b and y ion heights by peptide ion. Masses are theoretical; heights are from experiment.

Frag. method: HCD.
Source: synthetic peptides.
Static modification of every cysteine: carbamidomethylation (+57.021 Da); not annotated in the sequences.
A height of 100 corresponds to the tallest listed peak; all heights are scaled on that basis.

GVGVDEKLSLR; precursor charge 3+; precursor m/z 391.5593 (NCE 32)
157.097,29.44 b2
175.119,100.00 y1
288.203,5.01 y2
308.711,8.47 y5 2+
373.232,23.17 y6 2+
375.235,22.81 y3
430.745,34.59 y7 2+
480.280,5.24 y8 2+
488.319,38.82 y4
499.779,4.44 b10 2+
508.790,65.77 y9 2+
616.414,23.13 y5
745.457,13.73 y6
860.484,36.16 y7

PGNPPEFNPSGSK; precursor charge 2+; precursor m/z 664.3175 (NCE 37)
147.113,13.55 y1
155.081,73.73 b2
234.145,9.71 y2
269.124,100.00 b3
291.166,16.59 y3
366.177,20.81 b4
378.198,8.51 y4
475.251,78.81 y5
481.733,39.50 y9 2+
530.259,84.52 y10 2+
589.294,22.97 y6
592.273,2.00 b6
736.362,25.44 y7
739.341,3.29 b7
853.384,1.92 b8
865.405,17.52 y8
962.458,77.78 y9
1059.510,78.76 y10
1173.553,1.74 y11
1230.575,5.29 y12

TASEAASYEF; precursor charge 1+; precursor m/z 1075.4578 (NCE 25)
295.129,24.54 y2
458.192,43.63 y3
460.204,90.97 b5
531.241,100.00 b6
616.261,28.15 y5
618.273,93.90 b7
687.298,17.94 y6
781.336,63.67 b8
903.373,21.00 y8
910.379,90.87 b9

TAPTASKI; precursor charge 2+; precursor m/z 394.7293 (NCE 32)
132.102,21.42 y1
173.092,43.02 b2
260.197,25.34 y2
270.145,13.48 b3
308.687,100.00 y6 2+
329.182,6.40 b7 2+
347.229,23.52 y3
418.266,26.10 y4
519.314,60.50 y5
616.366,46.19 y6

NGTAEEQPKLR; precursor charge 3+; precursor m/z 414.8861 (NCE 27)
172.072,9.84 b2
175.119,7.14 y1
257.179,6.68 y4 2+
273.119,3.20 b3
288.203,5.30 y2
321.208,3.18 y5 2+
385.730,20.89 y6 2+
416.298,3.78 y3
450.251,47.80 y7 2+
485.769,100.00 y8 2+
513.351,43.21 y4
536.293,25.51 y9 2+
564.804,32.28 y10 2+
641.409,12.17 y5
770.452,13.92 y6
899.495,8.07 y7
970.532,3.09 y8

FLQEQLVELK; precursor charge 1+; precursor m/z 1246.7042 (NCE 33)
147.113,7.08 y1
260.197,24.43 y2
261.160,23.32 b2
389.218,61.52 b3
488.308,59.52 y4
518.261,69.87 b4
601.392,49.71 y5
646.320,86.96 b5
729.451,29.15 y6
759.404,100.00 b6
858.472,65.62 b7
858.493,65.62 y7
986.552,16.55 y8
987.515,37.35 b8
1099.636,5.53 y9
1100.599,10.07 b9

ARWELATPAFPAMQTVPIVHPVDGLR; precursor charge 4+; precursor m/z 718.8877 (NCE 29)
175.119,13.28 y1
328.690,8.43 y6 2+
345.224,27.44 y3
397.219,7.93 y7 2+
414.722,12.96 b7 2+
446.754,2.98 y8 2+
463.248,14.44 b8 2+
498.767,17.24 b9 2+
551.822,66.85 y10 2+
572.301,14.56 b10 2+
577.319,100.00 y16 3+
601.356,15.77 y11 2+
620.827,12.13 b11 2+
626.342,20.92 y17 3+
651.880,18.69 y12 2+
656.373,61.08 y6
682.372,8.27 y19 3+
715.909,16.83 y13 2+
727.389,13.54 b6
781.430,19.57 y14 2+
793.432,31.88 y7
816.948,9.08 y15 2+
828.436,51.03 b7
865.475,50.00 y16 2+
892.500,17.04 y8
939.009,4.03 y17 2+
996.526,52.59 b9
1102.637,70.41 y10
1143.595,56.84 b10
1201.705,5.12 y11
1302.753,4.61 y12
1311.684,4.05 b12